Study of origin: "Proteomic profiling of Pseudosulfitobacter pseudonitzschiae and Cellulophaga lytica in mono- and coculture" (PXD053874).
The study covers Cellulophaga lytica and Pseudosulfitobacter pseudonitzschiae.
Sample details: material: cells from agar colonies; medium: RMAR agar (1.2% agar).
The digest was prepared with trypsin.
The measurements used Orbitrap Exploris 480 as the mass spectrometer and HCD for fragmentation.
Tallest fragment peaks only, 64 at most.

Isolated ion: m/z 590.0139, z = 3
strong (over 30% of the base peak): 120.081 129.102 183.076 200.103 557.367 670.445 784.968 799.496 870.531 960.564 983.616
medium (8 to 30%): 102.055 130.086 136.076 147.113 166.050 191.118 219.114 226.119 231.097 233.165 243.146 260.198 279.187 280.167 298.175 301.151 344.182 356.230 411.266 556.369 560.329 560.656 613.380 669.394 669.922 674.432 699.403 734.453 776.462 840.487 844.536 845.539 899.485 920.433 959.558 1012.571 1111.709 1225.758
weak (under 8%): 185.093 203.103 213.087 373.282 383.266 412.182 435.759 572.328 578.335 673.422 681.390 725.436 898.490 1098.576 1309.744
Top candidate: AQTEINKLAELPSLIK - high, 99%
Modified residues: none | Molecular formula: C79H138N20O25 | Theoretical neutral mass: 1767.0142 Da | Error: +3.2 ppm | Cleavages seen: 13 of 15 | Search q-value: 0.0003 | Species: Cellulophaga lytica | Measured neutral mass: 1767.020 Da | Specificity: one end was not made by the enzyme | Stretches of unproven order: A1-Q2, P12-S13
Fragment annotation: 102.055 (Imm-E); 129.102 (y1-H2O); 130.086 (y1-NH3); 147.113 (y1); 183.076 (b2-NH3); 185.093 (internal-PS); 200.103 (b2); 203.103 (internal-TE-CO); 213.087 (internal-TE-H2O); 231.097 (internal-TE); 243.146 (internal-NK); 260.198 (y2); 279.187 (y5++); 280.167 (internal-LPS-H2O); 298.175 (internal-LPS); 301.151 (b3); 344.182 (internal-TEI); 356.230 (internal-INK); 373.282 (y3); 412.182 (b4-H2O); 557.367 (y5); 613.380 (y11++); 669.922 (y12++); 670.445 (y6); 725.436 (y13-H2O++); 776.462 (y14-NH3++); 784.968 (y14++); 799.496 (y7); 840.487 (y15-NH3++); 870.531 (y8); 983.616 (y9); 1098.576 (b10); 1111.709 (y10); 1225.758 (y11)